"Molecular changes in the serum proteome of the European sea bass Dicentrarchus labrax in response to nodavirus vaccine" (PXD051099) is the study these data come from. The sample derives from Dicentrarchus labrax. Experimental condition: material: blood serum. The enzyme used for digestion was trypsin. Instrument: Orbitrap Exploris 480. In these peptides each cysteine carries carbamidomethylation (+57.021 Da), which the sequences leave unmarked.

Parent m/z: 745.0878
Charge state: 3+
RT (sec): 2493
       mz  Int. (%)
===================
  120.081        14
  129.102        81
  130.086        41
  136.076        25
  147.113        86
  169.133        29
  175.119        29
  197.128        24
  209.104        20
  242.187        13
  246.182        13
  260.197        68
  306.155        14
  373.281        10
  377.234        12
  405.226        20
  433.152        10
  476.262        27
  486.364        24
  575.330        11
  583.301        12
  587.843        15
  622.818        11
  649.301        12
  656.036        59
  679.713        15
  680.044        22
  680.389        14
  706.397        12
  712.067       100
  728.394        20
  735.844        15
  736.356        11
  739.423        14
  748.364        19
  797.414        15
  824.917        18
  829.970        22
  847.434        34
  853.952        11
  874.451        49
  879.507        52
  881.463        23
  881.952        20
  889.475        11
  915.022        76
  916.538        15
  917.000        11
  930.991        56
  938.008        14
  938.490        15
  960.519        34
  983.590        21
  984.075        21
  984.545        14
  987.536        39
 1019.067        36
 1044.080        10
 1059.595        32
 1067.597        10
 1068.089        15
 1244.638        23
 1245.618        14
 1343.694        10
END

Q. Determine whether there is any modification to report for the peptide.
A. None.

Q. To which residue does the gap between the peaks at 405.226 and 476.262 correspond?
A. The gap amounts to 71.036; the matching residue is alanine (A) at residue mass 71.037.

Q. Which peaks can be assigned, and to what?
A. 147.113 y1 +K; 260.197 y2 +L; 373.281 y3 +I; 486.364 y4 +L; 1059.595 y9; 829.970 y14^2+; 879.507 y15^2+ +V; 915.022 y16^2+ +A; 656.036 y17^3+ +H; 1019.067 y18^2+ +A; 679.713 y18^3+; 1067.597 y19^2+ +P; 712.067 y19^3+; 197.128 b2 +VP; 405.226 b4 +AH; 476.262 b5 +A; 575.330 b6 +V; 587.843 b11^2+; 874.451 b16^2+; 930.991 b17^2+ +L; 987.536 b18^2+ +I; 1044.080 b19^2+ +L; 129.102 y1-H2O; 130.086 y1-NH3; 242.187 y2-H2O; 169.133 a2; 739.423 precursor-NH3^3+; 209.104 int. AH; 306.155 int. PAH; 680.044 y18^3+ 13C

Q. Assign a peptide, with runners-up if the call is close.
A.
  VPAHAVVTRKDQQMADLILK	99%